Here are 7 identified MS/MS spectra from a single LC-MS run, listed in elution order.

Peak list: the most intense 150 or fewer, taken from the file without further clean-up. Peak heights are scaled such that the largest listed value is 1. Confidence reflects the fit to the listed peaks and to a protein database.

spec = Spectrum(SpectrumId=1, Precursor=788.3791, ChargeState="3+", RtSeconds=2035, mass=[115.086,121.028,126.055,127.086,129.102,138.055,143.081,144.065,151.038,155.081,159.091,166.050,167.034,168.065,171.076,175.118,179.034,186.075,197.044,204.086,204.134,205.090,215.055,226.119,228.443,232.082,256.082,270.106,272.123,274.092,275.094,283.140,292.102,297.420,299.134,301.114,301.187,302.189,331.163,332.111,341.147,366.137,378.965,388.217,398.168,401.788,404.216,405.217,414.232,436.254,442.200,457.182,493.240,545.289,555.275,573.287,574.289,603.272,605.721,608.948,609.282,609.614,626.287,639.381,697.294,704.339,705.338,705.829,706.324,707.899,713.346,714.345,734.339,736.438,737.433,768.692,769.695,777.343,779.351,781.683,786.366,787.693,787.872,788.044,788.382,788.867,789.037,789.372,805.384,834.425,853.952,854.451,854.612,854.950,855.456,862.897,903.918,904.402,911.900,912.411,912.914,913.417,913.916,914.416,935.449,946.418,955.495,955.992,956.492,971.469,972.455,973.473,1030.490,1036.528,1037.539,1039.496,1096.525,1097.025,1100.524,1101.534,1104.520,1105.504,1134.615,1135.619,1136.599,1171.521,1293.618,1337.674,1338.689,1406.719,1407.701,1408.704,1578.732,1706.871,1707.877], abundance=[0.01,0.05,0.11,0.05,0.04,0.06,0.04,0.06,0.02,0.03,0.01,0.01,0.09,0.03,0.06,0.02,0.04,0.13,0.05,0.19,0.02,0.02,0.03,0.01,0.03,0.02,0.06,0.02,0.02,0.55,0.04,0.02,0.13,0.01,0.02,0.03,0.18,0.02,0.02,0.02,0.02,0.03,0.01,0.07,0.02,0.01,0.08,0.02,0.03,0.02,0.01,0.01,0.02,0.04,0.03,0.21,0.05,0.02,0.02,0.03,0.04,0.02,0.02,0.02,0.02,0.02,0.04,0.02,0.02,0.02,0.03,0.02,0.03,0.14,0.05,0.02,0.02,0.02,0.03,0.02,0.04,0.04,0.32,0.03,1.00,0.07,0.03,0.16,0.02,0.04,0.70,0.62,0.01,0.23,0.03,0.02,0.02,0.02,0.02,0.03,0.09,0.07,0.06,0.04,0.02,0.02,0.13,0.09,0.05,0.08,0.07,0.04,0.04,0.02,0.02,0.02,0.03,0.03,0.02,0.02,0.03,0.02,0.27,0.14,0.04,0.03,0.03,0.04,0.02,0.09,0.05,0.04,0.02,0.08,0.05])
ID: KSDEIPATEPPQLPGK with O-linked sugar of composition HexNAc1Hex1NeuAc1 (+656.228 Da) (unlocalised), probability 0.90
Ions assigned:
y2: 204.134
y3: 301.187
y6: 639.381
y7: 736.438
y11: 1134.615
b3: 331.163
b5: 573.287
b9: 971.469
b12: 1293.618
b13: 1406.719
y1-H2O: 129.102
b5-H2O: 555.275
HexNAc fragment oxonium: 138.055
HexNAc fragment oxonium: 144.065
HexNAc-2H2O oxonium: 168.065
HexNAc-H2O oxonium: 186.075
HexNAc oxonium: 204.086
NeuAc-H2O oxonium: 274.092
NeuAc oxonium: 292.102
HexHexNAc oxonium: 366.137
Y0^2: 853.952
Y1^2: 955.495
p^3: 788.382
PG-CO internal: 127.086
PG internal: 155.081
PQ internal: 226.119
SDE internal: 332.111
PPQL internal: 436.254
HexNAc oxonium isotope: 205.090
NeuAc-H2O oxonium isotope: 275.094
y3 isotope: 302.189
b5 isotope: 574.289
Y0^2 isotope: 854.451
Y0^2 2nd isotope: 854.950
Y0^2 3rd isotope: 855.456
Y1^2 isotope: 955.992
Y1^2 2nd isotope: 956.492
y11 isotope: 1135.619

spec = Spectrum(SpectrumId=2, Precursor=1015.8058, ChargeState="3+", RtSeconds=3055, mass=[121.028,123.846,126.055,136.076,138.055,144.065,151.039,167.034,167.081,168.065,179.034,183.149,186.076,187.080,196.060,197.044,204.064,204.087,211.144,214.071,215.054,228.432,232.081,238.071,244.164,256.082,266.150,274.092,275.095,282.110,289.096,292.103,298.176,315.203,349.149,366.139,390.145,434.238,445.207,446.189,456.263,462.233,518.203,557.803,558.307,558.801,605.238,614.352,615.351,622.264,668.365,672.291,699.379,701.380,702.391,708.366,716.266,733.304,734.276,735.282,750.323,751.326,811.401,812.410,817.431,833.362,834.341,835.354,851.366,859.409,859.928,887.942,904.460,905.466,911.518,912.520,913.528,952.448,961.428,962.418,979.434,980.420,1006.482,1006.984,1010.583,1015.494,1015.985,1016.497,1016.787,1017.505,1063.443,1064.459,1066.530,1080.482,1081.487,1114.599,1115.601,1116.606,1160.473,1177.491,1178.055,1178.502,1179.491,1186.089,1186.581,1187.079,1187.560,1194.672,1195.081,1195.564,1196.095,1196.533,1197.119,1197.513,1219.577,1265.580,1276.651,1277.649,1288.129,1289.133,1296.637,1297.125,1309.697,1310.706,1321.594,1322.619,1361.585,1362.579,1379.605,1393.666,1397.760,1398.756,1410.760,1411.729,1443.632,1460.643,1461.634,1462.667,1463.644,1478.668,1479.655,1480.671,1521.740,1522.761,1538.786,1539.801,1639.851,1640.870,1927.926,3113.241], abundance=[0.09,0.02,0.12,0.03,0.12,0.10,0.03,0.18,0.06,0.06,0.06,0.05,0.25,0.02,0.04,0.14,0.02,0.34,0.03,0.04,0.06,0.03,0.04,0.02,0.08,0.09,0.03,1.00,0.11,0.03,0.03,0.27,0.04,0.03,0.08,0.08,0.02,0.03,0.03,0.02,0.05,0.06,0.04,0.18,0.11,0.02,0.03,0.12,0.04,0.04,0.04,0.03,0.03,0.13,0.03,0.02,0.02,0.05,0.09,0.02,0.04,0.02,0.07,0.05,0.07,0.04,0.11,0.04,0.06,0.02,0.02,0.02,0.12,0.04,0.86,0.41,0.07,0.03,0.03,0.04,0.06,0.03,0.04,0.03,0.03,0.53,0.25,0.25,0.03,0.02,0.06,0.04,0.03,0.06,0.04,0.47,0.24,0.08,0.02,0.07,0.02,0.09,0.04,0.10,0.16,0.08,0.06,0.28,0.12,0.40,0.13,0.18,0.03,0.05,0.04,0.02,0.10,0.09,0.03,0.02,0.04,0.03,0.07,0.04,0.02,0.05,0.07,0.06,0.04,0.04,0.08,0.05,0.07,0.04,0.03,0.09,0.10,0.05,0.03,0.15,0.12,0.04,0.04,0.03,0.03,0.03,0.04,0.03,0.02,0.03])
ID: QGYIC(cam)QTQTDPSVPISPTTAPK plus O-linked sugar of composition HexNAc1Hex1NeuAc1 (+656.228 Da), site not determined, probability 0.90
Ions assigned:
y2: 244.164
y3: 315.203
y6: 614.352
y7: 701.380
y9: 911.518
y9^2: 456.263
y10: 1010.583
y12: 1194.672
y13: 1309.697
y14: 1410.760
y15: 1538.786
y16: 1639.851
b3: 349.149
b4: 462.233
b5: 622.264
b6: 750.323
b7: 851.366
b8: 979.434
b9: 1080.482
b12: 1379.605
b13: 1478.668
y3-NH3: 298.176
b4-NH3: 445.207
b5-NH3: 605.238
b6-NH3: 733.304
b7-H2O: 833.362
b7-NH3: 834.341
b8-H2O: 961.428
b8-NH3: 962.418
b9-NH3: 1063.443
b10-H2O: 1177.491
b12-H2O: 1361.585
b13-H2O: 1460.643
b13-NH3: 1461.634
a4: 434.238
HexNAc fragment oxonium: 138.055
HexNAc fragment oxonium: 144.065
HexNAc-2H2O oxonium: 168.065
HexNAc-H2O oxonium: 186.076
HexNAc oxonium: 204.087
NeuAc-H2O oxonium: 274.092
NeuAc oxonium: 292.103
HexHexNAc oxonium: 366.139
Y0^2: 1195.081
Y1^2: 1296.637
PI-CO internal: 183.149
PI internal: 211.144
C(cam)Q internal: 289.096
C(cam)QT internal: 390.145
TQTD internal: 446.189
C(cam)QTQ internal: 518.203
imm Y: 136.076
HexNAc-H2O oxonium isotope: 187.080
NeuAc-H2O oxonium isotope: 275.095
y6 isotope: 615.351
b6 isotope: 751.326
y9 isotope: 912.520
y9 2nd isotope: 913.528
b9 isotope: 1081.487
b10-H2O isotope: 1178.502
y13 isotope: 1310.706
b12-H2O isotope: 1362.579
y15 isotope: 1539.801

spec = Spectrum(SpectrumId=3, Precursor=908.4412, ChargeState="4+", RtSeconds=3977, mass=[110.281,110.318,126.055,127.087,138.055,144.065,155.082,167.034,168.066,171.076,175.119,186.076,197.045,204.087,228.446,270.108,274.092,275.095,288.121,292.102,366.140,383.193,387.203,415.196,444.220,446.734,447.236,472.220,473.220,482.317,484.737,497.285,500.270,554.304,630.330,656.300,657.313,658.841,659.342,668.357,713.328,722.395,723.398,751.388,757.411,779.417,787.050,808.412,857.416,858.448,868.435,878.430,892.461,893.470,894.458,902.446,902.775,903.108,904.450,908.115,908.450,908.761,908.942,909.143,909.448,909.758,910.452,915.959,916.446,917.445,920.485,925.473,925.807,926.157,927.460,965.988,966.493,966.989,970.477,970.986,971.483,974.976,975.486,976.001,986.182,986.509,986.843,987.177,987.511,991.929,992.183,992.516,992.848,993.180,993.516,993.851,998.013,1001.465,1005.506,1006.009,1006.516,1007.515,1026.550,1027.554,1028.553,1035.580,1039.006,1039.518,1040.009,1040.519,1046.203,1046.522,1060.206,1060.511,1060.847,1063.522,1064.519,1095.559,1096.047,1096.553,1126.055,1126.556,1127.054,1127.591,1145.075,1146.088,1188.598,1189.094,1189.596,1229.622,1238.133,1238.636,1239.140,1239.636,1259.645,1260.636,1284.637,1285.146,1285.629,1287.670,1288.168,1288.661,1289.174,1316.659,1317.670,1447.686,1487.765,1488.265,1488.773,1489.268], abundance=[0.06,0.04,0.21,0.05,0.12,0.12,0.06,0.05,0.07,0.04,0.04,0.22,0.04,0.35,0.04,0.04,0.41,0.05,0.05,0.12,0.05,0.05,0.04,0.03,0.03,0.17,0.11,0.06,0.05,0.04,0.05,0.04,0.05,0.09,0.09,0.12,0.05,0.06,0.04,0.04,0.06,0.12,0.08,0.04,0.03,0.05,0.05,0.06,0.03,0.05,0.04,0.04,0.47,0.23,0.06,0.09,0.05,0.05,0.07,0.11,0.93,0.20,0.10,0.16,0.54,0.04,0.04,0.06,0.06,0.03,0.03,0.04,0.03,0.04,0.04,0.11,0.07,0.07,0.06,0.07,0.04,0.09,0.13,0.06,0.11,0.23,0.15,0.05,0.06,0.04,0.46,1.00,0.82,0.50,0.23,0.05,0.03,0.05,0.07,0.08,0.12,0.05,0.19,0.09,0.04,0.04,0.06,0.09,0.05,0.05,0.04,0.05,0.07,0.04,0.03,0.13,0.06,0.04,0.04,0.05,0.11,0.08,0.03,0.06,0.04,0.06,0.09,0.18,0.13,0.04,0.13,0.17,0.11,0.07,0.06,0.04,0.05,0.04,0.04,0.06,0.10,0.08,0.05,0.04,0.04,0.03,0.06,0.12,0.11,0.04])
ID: EASIVVSVLHSPHSGPSYTPATSSTPPIR and O-linked sugar of composition HexNAc1Hex1NeuAc1 (+656.228 Da), position not fixed by the fragments, probability 0.90
Ions assigned:
y1: 175.119
y4: 482.317
y7: 757.411
y10: 1026.550
y11: 1127.591
y17^2: 878.430
y19^2: 970.477
y20^2: 1039.006
y21^2: 1095.559
y22^2: 1145.075
y23^2: 1188.598
y24^2: 1238.133
y25^2: 1287.670
y27^3: 925.473
b3: 288.121
b5: 500.270
b10: 1035.580
b14^2: 722.395
b19^2: 974.976
y24-NH3^2: 1229.622
b3-H2O: 270.108
b4-H2O: 383.193
b7-H2O: 668.357
b19-H2O^2: 965.988
HexNAc fragment oxonium: 138.055
HexNAc fragment oxonium: 144.065
HexNAc-2H2O oxonium: 168.066
HexNAc-H2O oxonium: 186.076
HexNAc oxonium: 204.087
NeuAc-H2O oxonium: 274.092
NeuAc oxonium: 292.102
HexHexNAc oxonium: 366.140
Y0^3: 992.183
Y0^2: 1487.765
NeuAc-H2O oxonium isotope: 275.095
y27^3 isotope: 925.807
b19-H2O^2 isotope: 966.493
b19-H2O^2 2nd isotope: 966.989
y19^2 isotope: 970.986
y19^2 2nd isotope: 971.483
b19^2 isotope: 975.486
Y0^3 isotope: 992.516
Y0^3 2nd isotope: 992.848
Y0^3 3rd isotope: 993.180
y10 isotope: 1027.554
y10 2nd isotope: 1028.553
y23^2 isotope: 1189.094
y23^2 2nd isotope: 1189.596
y24^2 isotope: 1238.636
y24^2 2nd isotope: 1239.140
y24^2 3rd isotope: 1239.636
y25^2 isotope: 1288.168
y25^2 2nd isotope: 1288.661
y25^2 3rd isotope: 1289.174
Y0^2 isotope: 1488.265
Y0^2 2nd isotope: 1488.773
Y0^2 3rd isotope: 1489.268

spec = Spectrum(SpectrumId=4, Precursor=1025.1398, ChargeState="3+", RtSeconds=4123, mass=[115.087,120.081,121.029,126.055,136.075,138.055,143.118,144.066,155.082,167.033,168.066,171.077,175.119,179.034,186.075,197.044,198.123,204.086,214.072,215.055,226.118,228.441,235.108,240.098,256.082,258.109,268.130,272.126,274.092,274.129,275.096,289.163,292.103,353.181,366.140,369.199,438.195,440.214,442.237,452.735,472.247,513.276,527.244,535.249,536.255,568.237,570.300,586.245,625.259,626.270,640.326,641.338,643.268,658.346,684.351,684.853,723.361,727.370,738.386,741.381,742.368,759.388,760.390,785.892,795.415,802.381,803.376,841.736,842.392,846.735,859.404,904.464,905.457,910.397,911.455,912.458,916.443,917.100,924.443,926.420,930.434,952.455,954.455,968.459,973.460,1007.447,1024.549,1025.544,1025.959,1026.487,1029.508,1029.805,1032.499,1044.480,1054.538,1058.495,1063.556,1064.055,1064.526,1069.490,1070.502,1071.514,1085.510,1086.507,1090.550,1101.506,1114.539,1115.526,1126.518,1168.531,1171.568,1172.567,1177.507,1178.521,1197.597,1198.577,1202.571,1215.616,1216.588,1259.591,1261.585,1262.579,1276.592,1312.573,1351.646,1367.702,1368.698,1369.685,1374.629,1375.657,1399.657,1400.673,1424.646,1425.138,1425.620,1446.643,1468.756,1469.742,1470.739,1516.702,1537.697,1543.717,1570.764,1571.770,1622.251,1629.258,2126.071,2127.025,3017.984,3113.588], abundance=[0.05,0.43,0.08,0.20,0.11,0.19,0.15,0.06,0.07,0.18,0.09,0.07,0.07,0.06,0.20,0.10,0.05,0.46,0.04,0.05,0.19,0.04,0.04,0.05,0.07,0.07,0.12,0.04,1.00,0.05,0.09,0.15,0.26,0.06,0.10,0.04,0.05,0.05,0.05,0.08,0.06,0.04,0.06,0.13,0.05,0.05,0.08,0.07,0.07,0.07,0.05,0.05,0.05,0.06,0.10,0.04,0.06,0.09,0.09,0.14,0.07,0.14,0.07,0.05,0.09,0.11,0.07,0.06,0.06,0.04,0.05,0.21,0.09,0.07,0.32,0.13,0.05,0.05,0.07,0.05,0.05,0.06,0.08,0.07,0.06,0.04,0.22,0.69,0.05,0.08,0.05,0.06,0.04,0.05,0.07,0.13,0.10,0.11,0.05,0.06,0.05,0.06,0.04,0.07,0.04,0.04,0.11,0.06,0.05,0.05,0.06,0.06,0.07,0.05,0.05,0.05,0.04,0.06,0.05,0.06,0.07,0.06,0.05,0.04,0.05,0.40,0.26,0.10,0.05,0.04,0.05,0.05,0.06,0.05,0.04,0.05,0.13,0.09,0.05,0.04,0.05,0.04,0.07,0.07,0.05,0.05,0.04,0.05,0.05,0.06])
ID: EQLSSLTPVLM(ox)PSPSAGPGNK and O-linked sugar of composition HexNAc1Hex1NeuAc2 (+947.323 Da), position not fixed by the fragments, probability 0.90
Ions assigned:
y5: 472.247
y8: 727.370
y10: 911.455
y11: 1058.495
y12: 1171.568
y14: 1367.702
y14^2: 684.351
y15: 1468.756
b2: 258.109
b6: 658.346
b7: 759.388
b11: 1215.616
b2-H2O: 240.098
b3-H2O: 353.181
b5-H2O: 527.244
b6-H2O: 640.326
b7-H2O: 741.381
b7-NH3: 742.368
b11-H2O: 1197.597
HexNAc fragment oxonium: 138.055
HexNAc fragment oxonium: 144.066
HexNAc-2H2O oxonium: 168.066
HexNAc-H2O oxonium: 186.075
HexNAc oxonium: 204.086
NeuAc-H2O oxonium: 274.092
NeuAc oxonium: 292.103
HexHexNAc oxonium: 366.140
Y0^2: 1063.556
GP internal: 155.082
AGP internal: 226.118
SPS internal: 272.126
PSPSA internal: 440.214
NeuAc-H2O oxonium isotope: 275.096
y14^2 isotope: 684.853
b7 isotope: 760.390
y10 isotope: 912.458
Y0^2 isotope: 1064.055
y12 isotope: 1172.567
y14 isotope: 1368.698

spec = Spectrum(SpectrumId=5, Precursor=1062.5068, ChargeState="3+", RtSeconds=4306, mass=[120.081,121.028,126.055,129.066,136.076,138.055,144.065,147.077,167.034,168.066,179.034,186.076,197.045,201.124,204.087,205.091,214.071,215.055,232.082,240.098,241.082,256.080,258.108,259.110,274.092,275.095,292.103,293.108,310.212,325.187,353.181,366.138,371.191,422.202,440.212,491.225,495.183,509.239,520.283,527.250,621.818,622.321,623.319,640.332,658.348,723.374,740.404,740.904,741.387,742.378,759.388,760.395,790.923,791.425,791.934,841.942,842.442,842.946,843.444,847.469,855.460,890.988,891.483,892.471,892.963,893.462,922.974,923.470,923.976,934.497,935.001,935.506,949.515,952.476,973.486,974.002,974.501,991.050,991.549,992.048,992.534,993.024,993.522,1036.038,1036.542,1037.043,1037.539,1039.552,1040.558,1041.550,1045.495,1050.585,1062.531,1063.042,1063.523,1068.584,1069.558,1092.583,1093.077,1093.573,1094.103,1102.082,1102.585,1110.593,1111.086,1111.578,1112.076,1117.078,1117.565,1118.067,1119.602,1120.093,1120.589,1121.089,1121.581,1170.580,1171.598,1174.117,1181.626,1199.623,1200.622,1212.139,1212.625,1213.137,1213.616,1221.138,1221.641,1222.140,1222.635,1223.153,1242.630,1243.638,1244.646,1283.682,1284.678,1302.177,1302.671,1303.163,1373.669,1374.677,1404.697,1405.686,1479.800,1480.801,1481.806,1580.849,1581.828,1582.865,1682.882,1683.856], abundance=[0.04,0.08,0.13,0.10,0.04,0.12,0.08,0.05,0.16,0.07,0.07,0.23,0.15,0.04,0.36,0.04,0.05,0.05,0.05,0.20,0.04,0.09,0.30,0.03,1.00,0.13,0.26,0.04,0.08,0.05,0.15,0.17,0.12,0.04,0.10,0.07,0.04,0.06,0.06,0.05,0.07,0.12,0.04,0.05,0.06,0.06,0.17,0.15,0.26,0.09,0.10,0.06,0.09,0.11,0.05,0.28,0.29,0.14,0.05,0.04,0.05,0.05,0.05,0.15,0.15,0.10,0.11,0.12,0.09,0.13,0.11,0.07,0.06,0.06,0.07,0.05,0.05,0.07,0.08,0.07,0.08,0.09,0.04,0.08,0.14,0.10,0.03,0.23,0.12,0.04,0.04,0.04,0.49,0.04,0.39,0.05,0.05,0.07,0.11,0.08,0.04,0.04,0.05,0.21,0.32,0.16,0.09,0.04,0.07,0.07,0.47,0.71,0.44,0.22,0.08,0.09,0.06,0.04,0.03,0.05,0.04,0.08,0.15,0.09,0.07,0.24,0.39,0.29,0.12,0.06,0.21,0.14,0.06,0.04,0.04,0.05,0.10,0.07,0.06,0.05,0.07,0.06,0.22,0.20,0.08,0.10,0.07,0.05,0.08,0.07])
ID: EQLSSLTPVLMPSPSAGPGNKK, carrying O-linked sugar of composition HexNAc1Hex1NeuAc2 (+947.323 Da) at an undetermined site, probability 0.90
Ions assigned:
y9: 855.460
y11: 1039.552
y11^2: 520.283
y12: 1170.580
y13: 1283.682
y15: 1479.800
y15^2: 740.404
y16: 1580.849
y16^2: 790.923
y17^2: 847.469
y18^2: 890.988
y19^2: 934.497
y20^2: 991.050
b2: 258.108
b3: 371.191
b6: 658.348
b7: 759.388
b10: 1068.584
b11: 1199.623
b2-H2O: 240.098
b2-NH3: 241.082
b3-H2O: 353.181
b4-H2O: 440.212
b5-H2O: 527.250
b6-H2O: 640.332
b7-H2O: 741.387
b10-H2O: 1050.585
b11-H2O: 1181.626
HexNAc fragment oxonium: 138.055
HexNAc fragment oxonium: 144.065
HexNAc-2H2O oxonium: 168.066
HexNAc-H2O oxonium: 186.076
HexNAc oxonium: 204.087
NeuAc-H2O oxonium: 274.092
NeuAc oxonium: 292.103
HexHexNAc oxonium: 366.138
Y0^2: 1119.602
Y1^2: 1221.138
AG internal: 129.066
LS internal: 201.124
PVL internal: 310.212
HexNAc oxonium isotope: 205.091
b2 isotope: 259.110
NeuAc-H2O oxonium isotope: 275.095
NeuAc oxonium isotope: 293.108
y15^2 isotope: 740.904
b7 isotope: 760.395
y16^2 isotope: 791.425
y18^2 isotope: 891.483
y19^2 isotope: 935.001
y19^2 2nd isotope: 935.506
y20^2 isotope: 991.549
y20^2 2nd isotope: 992.048
y11 isotope: 1040.558
b11 isotope: 1200.622
Y1^2 isotope: 1221.641
Y1^2 2nd isotope: 1222.140
Y1^2 3rd isotope: 1222.635
y13 isotope: 1284.678
y15 isotope: 1480.801
y15 2nd isotope: 1481.806

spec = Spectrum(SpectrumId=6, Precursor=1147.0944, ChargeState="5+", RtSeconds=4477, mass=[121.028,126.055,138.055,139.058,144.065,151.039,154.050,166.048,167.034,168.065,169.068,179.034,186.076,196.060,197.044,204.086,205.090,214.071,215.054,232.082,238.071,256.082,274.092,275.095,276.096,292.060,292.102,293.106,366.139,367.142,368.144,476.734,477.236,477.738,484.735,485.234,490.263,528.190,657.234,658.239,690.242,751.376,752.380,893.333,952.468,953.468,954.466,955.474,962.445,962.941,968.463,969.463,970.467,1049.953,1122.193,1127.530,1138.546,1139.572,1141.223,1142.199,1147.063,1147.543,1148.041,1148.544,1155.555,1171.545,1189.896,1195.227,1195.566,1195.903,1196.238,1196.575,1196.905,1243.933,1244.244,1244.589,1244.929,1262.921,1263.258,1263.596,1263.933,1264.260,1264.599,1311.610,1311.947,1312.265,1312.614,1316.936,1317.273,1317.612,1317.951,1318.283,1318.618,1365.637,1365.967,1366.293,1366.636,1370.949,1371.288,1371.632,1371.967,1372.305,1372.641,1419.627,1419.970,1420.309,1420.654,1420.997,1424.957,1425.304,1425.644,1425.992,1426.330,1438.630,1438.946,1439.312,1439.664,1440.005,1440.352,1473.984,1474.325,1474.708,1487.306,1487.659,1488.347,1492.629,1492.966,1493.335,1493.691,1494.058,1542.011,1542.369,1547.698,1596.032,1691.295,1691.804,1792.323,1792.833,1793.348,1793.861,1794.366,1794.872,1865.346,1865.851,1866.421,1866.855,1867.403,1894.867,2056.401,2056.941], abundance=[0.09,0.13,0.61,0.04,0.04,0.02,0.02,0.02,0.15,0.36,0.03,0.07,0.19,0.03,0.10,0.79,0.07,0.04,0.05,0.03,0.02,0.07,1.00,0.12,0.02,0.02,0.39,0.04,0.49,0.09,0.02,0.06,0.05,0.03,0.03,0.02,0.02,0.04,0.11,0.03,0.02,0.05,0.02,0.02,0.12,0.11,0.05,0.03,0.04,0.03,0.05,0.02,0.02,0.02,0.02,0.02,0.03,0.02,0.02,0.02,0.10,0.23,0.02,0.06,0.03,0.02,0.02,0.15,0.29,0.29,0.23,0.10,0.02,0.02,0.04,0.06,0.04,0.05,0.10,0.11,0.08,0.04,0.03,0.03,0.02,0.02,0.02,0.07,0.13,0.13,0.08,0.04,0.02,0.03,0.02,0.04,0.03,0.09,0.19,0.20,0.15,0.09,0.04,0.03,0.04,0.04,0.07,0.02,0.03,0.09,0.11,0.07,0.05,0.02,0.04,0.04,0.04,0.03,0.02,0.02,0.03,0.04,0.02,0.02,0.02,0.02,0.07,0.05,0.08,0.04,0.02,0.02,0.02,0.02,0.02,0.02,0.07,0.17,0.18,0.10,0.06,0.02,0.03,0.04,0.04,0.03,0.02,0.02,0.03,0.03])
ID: YVQVVYLHNNN(HexNAc4Hex5Fuc1NeuAc2)ISEVGQHDFC(cam)LPSYQTR, probability 0.90
Formula: C240H368N48O111S | Share of listed intensity explained: 64% | Organism: Rattus norvegicus | Residues whose order the peaks leave open: Y1-V4, V5-I12, S13-D19, F20-L22, P23-R28
Ions assigned:
y6: 751.376
y9: 1171.545
y16^2: 962.445
b4: 490.263
HexNAc fragment oxonium: 138.055
HexNAc fragment oxonium: 144.065
HexNAc-2H2O oxonium: 168.065
HexNAc-H2O oxonium: 186.076
HexNAc oxonium: 204.086
NeuAc-H2O oxonium: 274.092
NeuAc oxonium: 292.102
HexHexNAc oxonium: 366.139
Hex2HexNAc oxonium: 528.190
HexHexNAcNeuAc oxonium: 657.234
Y0^3: 1127.530
Y1^3: 1195.227
Y1+Fuc^3: 1243.933
Y2^3: 1262.921
Y2+Fuc^3: 1311.610
Y3^3: 1316.936
Y4^3: 1370.949
Y1^2: 1792.323
HexNAc fragment oxonium isotope: 139.058
HexNAc-2H2O oxonium isotope: 169.068
HexNAc oxonium isotope: 205.090
NeuAc-H2O oxonium isotope: 275.095
NeuAc-H2O oxonium 2nd isotope: 276.096
NeuAc oxonium isotope: 293.106
HexHexNAc oxonium isotope: 367.142
HexHexNAc oxonium 2nd isotope: 368.144
HexHexNAcNeuAc oxonium isotope: 658.239
y6 isotope: 752.380
y16^2 isotope: 962.941
Y1^3 isotope: 1195.566
Y1^3 2nd isotope: 1195.903
Y1^3 3rd isotope: 1196.238
Y2^3 isotope: 1263.258
Y2^3 2nd isotope: 1263.596
Y2^3 3rd isotope: 1263.933
Y2+Fuc^3 isotope: 1311.947
Y3^3 isotope: 1317.273
Y3^3 2nd isotope: 1317.612
Y3^3 3rd isotope: 1317.951
Y4^3 isotope: 1371.288
Y4^3 2nd isotope: 1371.632
Y4^3 3rd isotope: 1371.967
Y1^2 isotope: 1792.833
Y1^2 2nd isotope: 1793.348
Y1^2 3rd isotope: 1793.861

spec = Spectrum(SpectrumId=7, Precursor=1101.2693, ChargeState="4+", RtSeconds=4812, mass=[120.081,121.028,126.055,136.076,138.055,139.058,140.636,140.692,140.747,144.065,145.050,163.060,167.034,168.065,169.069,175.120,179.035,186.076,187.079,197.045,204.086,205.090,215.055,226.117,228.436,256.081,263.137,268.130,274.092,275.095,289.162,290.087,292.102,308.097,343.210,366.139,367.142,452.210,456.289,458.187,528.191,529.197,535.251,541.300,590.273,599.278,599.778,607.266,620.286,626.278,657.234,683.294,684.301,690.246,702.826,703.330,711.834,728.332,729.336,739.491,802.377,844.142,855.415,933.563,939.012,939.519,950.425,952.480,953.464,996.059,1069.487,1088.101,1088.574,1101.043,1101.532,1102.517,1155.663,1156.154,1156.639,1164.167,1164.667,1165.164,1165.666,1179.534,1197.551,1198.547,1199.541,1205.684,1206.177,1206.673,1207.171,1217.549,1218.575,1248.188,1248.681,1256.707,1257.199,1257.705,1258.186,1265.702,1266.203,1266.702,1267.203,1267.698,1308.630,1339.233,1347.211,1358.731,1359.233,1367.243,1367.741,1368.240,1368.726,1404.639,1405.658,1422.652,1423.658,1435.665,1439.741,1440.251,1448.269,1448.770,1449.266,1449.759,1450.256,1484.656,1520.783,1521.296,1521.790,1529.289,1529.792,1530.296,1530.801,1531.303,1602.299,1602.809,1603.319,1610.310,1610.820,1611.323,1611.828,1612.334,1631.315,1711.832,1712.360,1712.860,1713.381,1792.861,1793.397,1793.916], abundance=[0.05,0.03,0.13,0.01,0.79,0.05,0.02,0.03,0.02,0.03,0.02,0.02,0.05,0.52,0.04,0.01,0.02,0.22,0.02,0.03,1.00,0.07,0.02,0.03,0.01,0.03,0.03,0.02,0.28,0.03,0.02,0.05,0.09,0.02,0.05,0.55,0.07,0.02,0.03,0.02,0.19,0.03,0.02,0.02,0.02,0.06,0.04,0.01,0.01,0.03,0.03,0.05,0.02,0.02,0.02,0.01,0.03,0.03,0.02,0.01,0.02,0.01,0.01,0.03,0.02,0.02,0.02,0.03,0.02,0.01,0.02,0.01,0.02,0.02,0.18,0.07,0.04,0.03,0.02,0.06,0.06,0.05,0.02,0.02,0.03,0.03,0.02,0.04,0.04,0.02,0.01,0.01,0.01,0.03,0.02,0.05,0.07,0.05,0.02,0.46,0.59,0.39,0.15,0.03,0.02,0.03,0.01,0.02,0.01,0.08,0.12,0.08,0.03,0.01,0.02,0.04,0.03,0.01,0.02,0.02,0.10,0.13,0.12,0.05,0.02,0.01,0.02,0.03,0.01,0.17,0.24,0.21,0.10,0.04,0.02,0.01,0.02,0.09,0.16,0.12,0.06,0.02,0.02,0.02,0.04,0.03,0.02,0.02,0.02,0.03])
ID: ELINALQINNTAVGHALVLPAR with an N-glycan of about 2075 Da, composition not settled, probability 0.90
Ions assigned:
y1: 175.120
y3: 343.210
y4: 456.289
y7: 739.491
y9: 933.563
b5: 541.300
HexNAc fragment oxonium: 138.055
HexNAc fragment oxonium: 144.065
HexNAc-2H2O oxonium: 168.065
HexNAc-H2O oxonium: 186.076
HexNAc oxonium: 204.086
NeuGc-H2O oxonium: 290.087
NeuGc oxonium: 308.097
HexHexNAc oxonium: 366.139
Hex2HexNAc oxonium: 528.191
Y1^3: 844.142
Y0^2: 1164.167
Y1^2: 1265.702
Y2^2: 1367.243
Y3^2: 1448.269
Y4^2: 1529.289
Y5^2: 1610.310
HexNAc fragment oxonium isotope: 139.058
HexNAc-2H2O oxonium isotope: 169.069
HexNAc-H2O oxonium isotope: 187.079
HexNAc oxonium isotope: 205.090
HexHexNAc oxonium isotope: 367.142
Hex2HexNAc oxonium isotope: 529.197
Y0^2 isotope: 1164.667
Y0^2 2nd isotope: 1165.164
Y0^2 3rd isotope: 1165.666
Y1^2 isotope: 1266.203
Y1^2 2nd isotope: 1266.702
Y1^2 3rd isotope: 1267.203
Y2^2 isotope: 1367.741
Y2^2 2nd isotope: 1368.240
Y3^2 isotope: 1448.770
Y3^2 2nd isotope: 1449.266
Y3^2 3rd isotope: 1449.759
Y4^2 isotope: 1529.792
Y4^2 2nd isotope: 1530.296
Y4^2 3rd isotope: 1530.801
Y5^2 isotope: 1610.820
Y5^2 2nd isotope: 1611.323
Y5^2 3rd isotope: 1611.828

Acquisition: Sample from Rattus norvegicus. Decellularized scaffolds trypsin-digested; peptides separated on EASY-nLC 1000 nano-UHPLC, NSI ionization, analysed label-free (4D) on Orbitrap Exploris 480. The sample: material: decellularized polycaprolactone fiber reinforced biotube. Protease for the digest: trypsin. Acquired with HCD fragmentation.